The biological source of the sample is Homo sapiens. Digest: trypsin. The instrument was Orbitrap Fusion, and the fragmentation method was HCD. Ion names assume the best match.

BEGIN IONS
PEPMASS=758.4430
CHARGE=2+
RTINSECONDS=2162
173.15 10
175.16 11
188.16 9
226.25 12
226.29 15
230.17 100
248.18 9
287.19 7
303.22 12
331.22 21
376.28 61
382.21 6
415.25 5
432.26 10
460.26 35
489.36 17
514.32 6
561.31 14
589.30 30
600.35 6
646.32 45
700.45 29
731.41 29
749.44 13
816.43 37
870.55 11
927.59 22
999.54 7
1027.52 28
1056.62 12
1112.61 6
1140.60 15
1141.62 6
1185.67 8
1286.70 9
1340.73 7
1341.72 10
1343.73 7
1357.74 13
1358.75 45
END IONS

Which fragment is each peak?
376.28 y1 +K(tmt)
489.36 y2 +I
700.45 y4 +PN
870.55 y6 +LG
927.59 y7 +G
1056.62 y8 +E
1185.67 y9 +E
331.22 b1 +(tmt)-T
460.26 b2 +E
589.30 b3 +E
646.32 b4 +G
816.43 b6 +LG
1027.52 b8 +PN
1140.60 b9 +I
303.22 a1
432.26 a2
561.31 a3
1112.61 a9
749.44 p-H2O++
382.21 internal LGPN
230.17 tag ion

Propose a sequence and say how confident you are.
(tmt)-TEEGLGPNIK(tmt)
Chance of being right: 0.99

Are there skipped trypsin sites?
None present.

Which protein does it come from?
Dolichyl-diphosphooligosaccharide--protein glycosyltransferase subunit STT3B (STT3B, Q8TCJ2), residues 527 to 536.

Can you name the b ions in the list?
b1, b2, b3, b4, b6, b8 and b9.